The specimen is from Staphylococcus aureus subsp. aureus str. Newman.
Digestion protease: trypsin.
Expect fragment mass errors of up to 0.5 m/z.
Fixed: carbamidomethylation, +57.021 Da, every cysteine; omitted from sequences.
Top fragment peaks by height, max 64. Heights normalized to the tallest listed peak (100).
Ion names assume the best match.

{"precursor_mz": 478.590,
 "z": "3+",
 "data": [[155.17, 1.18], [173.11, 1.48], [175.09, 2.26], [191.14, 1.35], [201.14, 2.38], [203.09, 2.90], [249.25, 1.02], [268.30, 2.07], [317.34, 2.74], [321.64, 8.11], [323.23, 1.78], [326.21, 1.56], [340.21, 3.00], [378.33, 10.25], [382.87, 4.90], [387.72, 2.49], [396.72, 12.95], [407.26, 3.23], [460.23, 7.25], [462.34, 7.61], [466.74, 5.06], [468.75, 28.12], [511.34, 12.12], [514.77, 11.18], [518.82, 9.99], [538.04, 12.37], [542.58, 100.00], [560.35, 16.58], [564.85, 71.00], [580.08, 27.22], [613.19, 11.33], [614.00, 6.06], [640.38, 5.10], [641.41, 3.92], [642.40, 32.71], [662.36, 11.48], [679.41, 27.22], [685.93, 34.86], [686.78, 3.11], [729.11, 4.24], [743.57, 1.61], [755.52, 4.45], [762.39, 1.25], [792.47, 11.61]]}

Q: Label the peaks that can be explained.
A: 155.17 is y1, 268.30 is y2, 511.34 is y4, 642.40 is y5, 321.64 is y5^2, 755.52 is y6, 378.33 is y6^2, 679.41 is b6, 340.21 is b6^2, 792.47 is b7, 396.72 is b7^2, 462.34 is b8^2, 640.38 is b11^2, 387.72 is b7-H2O^2

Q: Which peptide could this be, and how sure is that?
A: LHIDEALMNELK[Label:13C(6)15N(2)] (prob. 99%)

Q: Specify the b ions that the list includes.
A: b6, b7, b8 and b11.

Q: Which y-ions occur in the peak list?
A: y1, y2, y4, y5 and y6.

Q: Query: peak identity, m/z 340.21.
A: m/z: 340.21 | Ion: b6^2 | Description: the first 6 residues (LHIDEA), charge 2+

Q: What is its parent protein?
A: Signal recognition particle protein (ffh, A0A0H3K7R7), residues 196 to 207.